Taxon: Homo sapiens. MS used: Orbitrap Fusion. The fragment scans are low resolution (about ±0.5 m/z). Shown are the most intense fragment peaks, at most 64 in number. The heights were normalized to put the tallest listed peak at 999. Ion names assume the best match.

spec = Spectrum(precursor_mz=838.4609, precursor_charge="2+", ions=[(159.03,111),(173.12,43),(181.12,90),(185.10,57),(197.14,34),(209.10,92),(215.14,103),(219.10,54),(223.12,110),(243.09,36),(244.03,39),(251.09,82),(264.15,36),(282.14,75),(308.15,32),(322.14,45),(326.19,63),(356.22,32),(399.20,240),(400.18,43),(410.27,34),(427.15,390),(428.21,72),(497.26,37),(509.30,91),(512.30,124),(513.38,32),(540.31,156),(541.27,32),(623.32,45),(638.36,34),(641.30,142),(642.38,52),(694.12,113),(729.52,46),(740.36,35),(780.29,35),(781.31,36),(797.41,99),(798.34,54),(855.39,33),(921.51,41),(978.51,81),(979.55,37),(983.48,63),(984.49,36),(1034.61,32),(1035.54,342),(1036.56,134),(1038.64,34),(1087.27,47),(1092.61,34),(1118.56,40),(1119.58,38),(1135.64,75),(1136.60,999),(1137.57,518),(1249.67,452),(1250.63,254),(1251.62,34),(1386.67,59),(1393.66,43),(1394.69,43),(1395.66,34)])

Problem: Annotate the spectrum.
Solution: 185.10 y1, 219.10 b2, 264.15 y2-18, 282.14 y2, 399.20 a4, 427.15 b4, 428.21 b4 13C, 509.30 y4, 512.30 a5, 540.31 b5, 541.27 b5 13C, 623.32 b6-18, 638.36 y5, 641.30 b6, 642.38 b6 13C, 694.12 y13^2+, 729.52 y14^2+, 921.51 y8, 978.51 y9, 979.55 y9 13C, 1035.54 y10, 1036.56 y10 13C, 1038.64 b11, 1118.56 y11-18, 1136.60 y11, 1137.57 y11 13C, 1249.67 y12, 1250.63 y12 13C, 1386.67 y13, 1394.69 b14, 1395.66 b14 13C

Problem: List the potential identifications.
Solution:
#1 AFAHITGGGLLENIPR[Label:13C(6)15N(4)] (prob. 0.99)

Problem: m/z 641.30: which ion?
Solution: What appears at m/z 641.30 is b6, namely the first 6 residues (AFAHIT), charge 1+.

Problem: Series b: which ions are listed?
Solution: b2, b4, b5, b6, b11 and b14.

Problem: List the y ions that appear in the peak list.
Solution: y1, y2, y4, y5, y8, y9, y10, y11, y12, y13 and y14.

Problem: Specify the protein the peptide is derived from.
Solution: Trifunctional purine biosynthetic protein adenosine-3 (GART, P22102), residues 677 to 692.